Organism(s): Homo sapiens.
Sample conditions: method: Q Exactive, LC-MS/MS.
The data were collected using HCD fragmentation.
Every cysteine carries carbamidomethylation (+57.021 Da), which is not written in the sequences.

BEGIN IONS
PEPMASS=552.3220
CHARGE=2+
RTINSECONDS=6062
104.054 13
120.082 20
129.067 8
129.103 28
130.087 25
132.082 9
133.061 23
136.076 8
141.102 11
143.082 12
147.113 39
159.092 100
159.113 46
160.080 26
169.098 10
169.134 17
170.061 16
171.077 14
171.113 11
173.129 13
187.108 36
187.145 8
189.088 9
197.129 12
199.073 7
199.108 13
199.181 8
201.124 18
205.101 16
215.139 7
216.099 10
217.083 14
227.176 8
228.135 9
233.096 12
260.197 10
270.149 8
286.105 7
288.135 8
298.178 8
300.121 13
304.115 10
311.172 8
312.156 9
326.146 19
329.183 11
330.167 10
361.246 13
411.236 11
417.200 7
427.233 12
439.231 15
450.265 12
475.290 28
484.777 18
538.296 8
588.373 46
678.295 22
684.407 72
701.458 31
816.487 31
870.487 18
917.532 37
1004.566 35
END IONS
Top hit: VSTDIINTLK (prob. 0.99)
Mods: none; Formula: C48H86N12O17; Monoisotopic mass: 1102.6234 Da; Intensity explained: 42%; Bonds covered: 9 of 9; From protein: Cordon-bleu protein-like 1 (COBLL1, Q53SF7); Organism: Homo sapiens; Measured neutral mass: 1102.629 Da
Peak annotations:
y1-H2O	129.103
y1-NH3	130.087
y1	147.113
a2	159.113
b2-H2O	169.098
b2	187.108
y2	260.197
b3-H2O	270.149
int(STD-H2O)	286.105
int(STD)	304.115
int(INT-H2O)	311.172
int(TDI-H2O)	312.156
int(INT)	329.183
int(TDI)	330.167
y3	361.246
int(STDI)	417.200
y8-H2O++	450.265
y4	475.290
y5	588.373
y6	701.458
y7	816.487
y8	917.532
y9	1004.566